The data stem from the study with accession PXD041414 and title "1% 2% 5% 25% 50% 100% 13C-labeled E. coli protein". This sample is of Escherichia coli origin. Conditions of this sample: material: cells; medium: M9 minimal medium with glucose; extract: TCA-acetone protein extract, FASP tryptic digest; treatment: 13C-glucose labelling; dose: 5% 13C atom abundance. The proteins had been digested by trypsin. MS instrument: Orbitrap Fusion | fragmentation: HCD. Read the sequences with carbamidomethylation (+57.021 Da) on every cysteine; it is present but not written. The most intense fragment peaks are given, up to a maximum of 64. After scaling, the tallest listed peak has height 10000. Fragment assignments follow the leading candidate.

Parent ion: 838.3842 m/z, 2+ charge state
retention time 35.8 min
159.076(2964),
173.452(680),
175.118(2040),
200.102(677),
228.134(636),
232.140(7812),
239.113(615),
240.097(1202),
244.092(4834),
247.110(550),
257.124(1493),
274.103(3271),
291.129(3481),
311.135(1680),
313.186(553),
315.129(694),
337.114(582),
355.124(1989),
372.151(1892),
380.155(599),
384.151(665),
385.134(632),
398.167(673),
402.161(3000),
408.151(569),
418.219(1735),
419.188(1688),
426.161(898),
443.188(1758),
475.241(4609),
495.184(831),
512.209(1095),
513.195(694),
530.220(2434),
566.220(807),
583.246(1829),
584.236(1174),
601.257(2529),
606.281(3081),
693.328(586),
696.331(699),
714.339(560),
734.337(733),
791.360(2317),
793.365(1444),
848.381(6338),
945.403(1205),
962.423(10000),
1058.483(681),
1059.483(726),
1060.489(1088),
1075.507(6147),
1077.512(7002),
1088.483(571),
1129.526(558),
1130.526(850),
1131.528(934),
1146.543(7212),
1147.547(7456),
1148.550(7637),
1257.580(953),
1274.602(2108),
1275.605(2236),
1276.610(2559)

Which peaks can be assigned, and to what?
175.118 is y1, 232.140 is y2, 418.219 is y3, 475.241 is y4, 606.281 is y5, 734.337 is y6, 791.360 is y7, 848.381 is y8, 962.423 is y9, 1075.507 is y10, 1146.543 is y11, 1274.602 is y12, 159.076 is b2, 274.103 is b3, 402.161 is b4, 530.220 is b5, 601.257 is b6, 714.339 is b7, 945.403 is y9-NH3, 1058.483 is y10-NH3, 1129.526 is y11-NH3, 1257.580 is y12-NH3, 384.151 is b4-H2O, 385.134 is b4-NH3, 512.209 is b5-H2O, 513.195 is b5-NH3, 583.246 is b6-H2O, 696.331 is b7-H2O, 200.102 is internal QA, 228.134 is internal LN, 244.092 is internal DQ, 257.124 is internal QQ, 313.186 is internal QAL, 315.129 is internal ADQ, 372.151 is internal DQQ, 443.188 is internal ADQQ, 1059.483 is y10-NH3 M+1, 1147.547 is y11 M+1, 1148.550 is y11 M+2, 1275.605 is y12 M+1, 1276.610 is y12 M+2

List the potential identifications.
SADQQALNGGQMGWGR
Certainty: 99%

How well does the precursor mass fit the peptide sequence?
m/z calculated: 838.3839. Resulting error: +0.4 ppm.

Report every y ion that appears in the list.
y1, y2, y3, y4, y5, y6, y7, y8, y9, y10, y11 and y12.

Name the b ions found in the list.
b2, b3, b4, b5, b6 and b7.